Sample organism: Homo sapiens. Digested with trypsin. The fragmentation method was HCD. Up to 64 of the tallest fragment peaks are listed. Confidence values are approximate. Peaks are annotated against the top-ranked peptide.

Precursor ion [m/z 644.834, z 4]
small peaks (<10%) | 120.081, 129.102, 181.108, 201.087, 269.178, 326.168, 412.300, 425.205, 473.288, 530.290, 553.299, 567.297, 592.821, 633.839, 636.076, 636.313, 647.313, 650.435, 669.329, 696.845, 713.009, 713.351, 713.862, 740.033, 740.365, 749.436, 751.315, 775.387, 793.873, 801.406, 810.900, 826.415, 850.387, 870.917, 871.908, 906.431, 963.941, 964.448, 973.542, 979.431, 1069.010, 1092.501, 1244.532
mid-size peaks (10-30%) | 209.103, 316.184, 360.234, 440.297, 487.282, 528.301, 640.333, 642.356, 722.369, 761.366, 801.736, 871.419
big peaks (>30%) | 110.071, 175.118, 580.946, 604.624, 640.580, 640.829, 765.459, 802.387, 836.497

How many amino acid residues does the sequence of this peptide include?
Length: 22 residues.

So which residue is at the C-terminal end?
R = arginine.

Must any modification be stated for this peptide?
Yes, it has carbamidomethylation on C10 and carbamidomethylation on C11.

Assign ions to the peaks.
110.071 → Imm-H
175.118 → y1
181.108 → int. AH-CO
209.103 → int. AH
269.178 → b5^2
316.184 → y5^2
326.168 → int. PLD
360.234 → y3
412.300 → a4
440.297 → b4
487.282 → b9^2
528.301 → y9^2
567.297 → b10^2
580.946 → y14^3
592.821 → y10^2
604.624 → y15^3
633.839 → y11-NH3^2
640.333 → prec-H2O^4
640.580 → prec-NH3^4
640.829 → prec-NH3^4 13C
642.356 → y11^2
647.313 → b11^2
650.435 → b6
669.329 → int. PDRDGK
696.845 → b12^2
713.009 → y18^3
713.862 → y12-NH3^2
722.369 → y12^2
761.366 → b13^2
765.459 → b7
793.873 → y13-NH3^2
801.406 → b21^3
801.736 → b21^3 13C
802.387 → y13^2
810.900 → b14^2
826.415 → y7-NH3
836.497 → b8
870.917 → y14^2
871.419 → y14^2 13C
906.431 → y15^2
963.941 → y16^2
964.448 → y16^2 13C
1069.010 → y18^2

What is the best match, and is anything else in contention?
RGIIPLDAHC[+57.0215]C[+57.0215]VEVLPDRDGKR (confidence 0.99)

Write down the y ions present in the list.
y1, y3, y5, y9, y10, y11, y12, y13, y14, y15, y16 and y18.

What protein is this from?
Differentially expressed in FDCP 6 homolog (DEF6, Q9H4E7), residues 257 to 278.